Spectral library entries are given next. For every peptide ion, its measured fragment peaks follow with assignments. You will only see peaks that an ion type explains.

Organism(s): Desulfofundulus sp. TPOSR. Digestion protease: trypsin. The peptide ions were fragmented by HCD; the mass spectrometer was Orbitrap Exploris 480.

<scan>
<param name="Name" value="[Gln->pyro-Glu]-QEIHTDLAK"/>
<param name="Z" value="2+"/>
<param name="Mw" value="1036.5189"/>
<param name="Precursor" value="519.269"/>
<ms2>
  <ion mass="707.302" i="100" label="b6"/>
  <ion mass="147.113" i="87" label="y1"/>
  <ion mass="129.103" i="85" label="y1-H2O"/>
  <ion mass="820.387" i="59" label="b7"/>
  <ion mass="510.267" i="56" label="precursor-H2O^2+"/>
  <ion mass="547.308" i="53" label="y5"/>
  <ion mass="130.086" i="49" label="y1-NH3"/>
  <ion mass="110.072" i="47" label="Imm-H"/>
  <ion mass="342.689" i="46" label="y6^2+"/>
  <ion mass="684.368" i="43" label="y6"/>
  <ion mass="491.224" i="35" label="b4"/>
  <ion mass="218.150" i="30" label="y2"/>
  <ion mass="331.234" i="29" label="y3"/>
  <ion mass="463.230" i="26" label="a4"/>
  <ion mass="689.287" i="21" label="b6-H2O"/>
  <ion mass="446.254" i="16" label="y4"/>
  <ion mass="592.267" i="15" label="b5"/>
  <ion mass="333.685" i="15" label="y6-H2O^2+"/>
  <ion mass="399.232" i="14" label="y7^2+"/>
  <ion mass="101.071" i="10" label="Imm-Q"/>
  <ion mass="909.450" i="9" label="y8-NH3"/>
  <ion mass="200.138" i="8" label="y2-H2O"/>
</ms2>
</scan>
Match probability: 0.99